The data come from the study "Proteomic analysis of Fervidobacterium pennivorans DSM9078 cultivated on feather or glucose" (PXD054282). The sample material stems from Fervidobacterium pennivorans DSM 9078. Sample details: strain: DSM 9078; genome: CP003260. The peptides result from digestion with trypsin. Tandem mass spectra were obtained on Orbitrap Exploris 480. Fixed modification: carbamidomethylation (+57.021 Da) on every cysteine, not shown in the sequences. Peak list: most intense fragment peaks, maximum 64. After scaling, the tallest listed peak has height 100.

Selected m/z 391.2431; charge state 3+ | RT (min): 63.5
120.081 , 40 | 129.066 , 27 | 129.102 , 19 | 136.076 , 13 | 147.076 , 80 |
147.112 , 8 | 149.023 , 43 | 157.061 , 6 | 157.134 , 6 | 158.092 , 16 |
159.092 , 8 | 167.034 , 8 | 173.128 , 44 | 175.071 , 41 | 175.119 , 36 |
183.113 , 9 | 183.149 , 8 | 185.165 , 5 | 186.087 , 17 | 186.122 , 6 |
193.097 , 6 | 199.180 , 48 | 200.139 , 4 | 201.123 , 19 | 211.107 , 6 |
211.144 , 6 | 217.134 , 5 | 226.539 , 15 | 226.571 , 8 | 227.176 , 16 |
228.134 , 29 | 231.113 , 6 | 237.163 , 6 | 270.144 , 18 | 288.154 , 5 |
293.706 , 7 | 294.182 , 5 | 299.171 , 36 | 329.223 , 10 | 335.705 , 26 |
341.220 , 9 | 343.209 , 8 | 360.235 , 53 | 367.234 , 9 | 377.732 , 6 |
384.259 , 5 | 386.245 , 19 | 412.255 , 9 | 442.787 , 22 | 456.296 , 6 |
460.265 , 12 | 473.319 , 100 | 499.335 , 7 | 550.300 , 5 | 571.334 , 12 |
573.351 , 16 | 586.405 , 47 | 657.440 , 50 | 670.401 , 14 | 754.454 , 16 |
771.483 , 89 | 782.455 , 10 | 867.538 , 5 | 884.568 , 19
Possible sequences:
1. SSLLNAIIGKR (0.75)
2. SSLLNALIGKR (0.25)
Ion assignments for the first candidate: 473.319 = y4+, 771.483 = y7+, 147.076 = a2+, 360.235 = y3+, 657.440 = y6+, 199.180 = internal LL-CO, 586.405 = y5+, 173.128 = internal SL-CO, 175.071 = b2+, 175.119 = y1+, 299.171 = internal LNA, 228.134 = internal LN, 442.787 = y8++, 201.123 = internal SL, 884.568 = y8+, 386.245 = y7++, 270.144 = b3-H2O+, 186.087 = internal NA, 227.176 = internal LL, 754.454 = y7-NH3+, 158.092 = y1-NH3+, 329.223 = y6++, 183.113 = internal SL-H2O, 412.255 = internal LLNA, 341.220 = internal LLN, 343.209 = y3-NH3+, 293.706 = y5++, 377.732 = y7-NH3++, 237.163 = y4++, 186.122 = internal GK, 456.296 = y4-NH3+, 157.061 = b2-H2O+, 867.538 = y8-NH3+, 288.154 = b3+, 200.139 = internal LN-CO